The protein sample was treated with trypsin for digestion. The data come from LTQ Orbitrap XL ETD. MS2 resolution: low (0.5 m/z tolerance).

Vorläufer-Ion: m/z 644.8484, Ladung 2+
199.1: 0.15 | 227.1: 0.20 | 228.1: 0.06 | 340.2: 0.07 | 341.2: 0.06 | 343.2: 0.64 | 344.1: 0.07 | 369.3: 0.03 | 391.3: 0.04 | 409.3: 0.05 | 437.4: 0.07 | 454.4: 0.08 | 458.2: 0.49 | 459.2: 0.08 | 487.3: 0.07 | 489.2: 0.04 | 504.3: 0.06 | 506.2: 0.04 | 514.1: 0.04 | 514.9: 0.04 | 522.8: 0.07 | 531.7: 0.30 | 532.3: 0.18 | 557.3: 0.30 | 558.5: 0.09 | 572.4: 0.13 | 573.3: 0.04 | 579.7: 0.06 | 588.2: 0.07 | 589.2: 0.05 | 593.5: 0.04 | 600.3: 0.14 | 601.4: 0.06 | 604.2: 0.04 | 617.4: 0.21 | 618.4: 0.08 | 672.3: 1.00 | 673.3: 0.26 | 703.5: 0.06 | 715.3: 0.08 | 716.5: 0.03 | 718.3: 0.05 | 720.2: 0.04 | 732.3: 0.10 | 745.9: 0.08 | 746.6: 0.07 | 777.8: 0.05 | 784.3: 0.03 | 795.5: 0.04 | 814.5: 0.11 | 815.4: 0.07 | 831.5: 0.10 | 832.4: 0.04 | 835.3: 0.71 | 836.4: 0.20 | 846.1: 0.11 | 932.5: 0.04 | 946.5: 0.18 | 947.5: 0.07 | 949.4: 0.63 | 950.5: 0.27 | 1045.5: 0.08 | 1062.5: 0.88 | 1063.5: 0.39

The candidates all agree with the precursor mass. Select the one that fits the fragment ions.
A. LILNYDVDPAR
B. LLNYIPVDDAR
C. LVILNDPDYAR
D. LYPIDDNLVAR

It is A, LILNYDVDPAR. Matched b and y ions: 16 for A, 8 for B, 2 for C and 6 for D.

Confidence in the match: almost certain
Annotation:
  199.1 a2+
  227.1 b2+
  340.2 b3+
  343.2 y3+
  437.4 b4-NH3+
  454.4 b4+
  458.2 y4+
  459.2 y4+ isotope
  531.7 y9++
  557.3 y5+
  558.5 y5+ isotope
  600.3 b5-NH3+
  601.4 b5-NH3+ isotope
  617.4 b5+
  618.4 b5+ isotope
  672.3 y6+
  673.3 y6+ isotope
  715.3 b6-NH3+
  716.5 b6-NH3+ isotope
  732.3 b6+
  814.5 b7-NH3+
  815.4 b7-NH3+ isotope
  831.5 b7+
  832.4 b7+ isotope
  835.3 y7+
  836.4 y7+ isotope
  932.5 y8-NH3+
  946.5 b8+
  947.5 b8+ isotope
  949.4 y8+
  950.5 y8+ isotope
  1045.5 y9-NH3+
  1062.5 y9+
  1063.5 y9+ isotope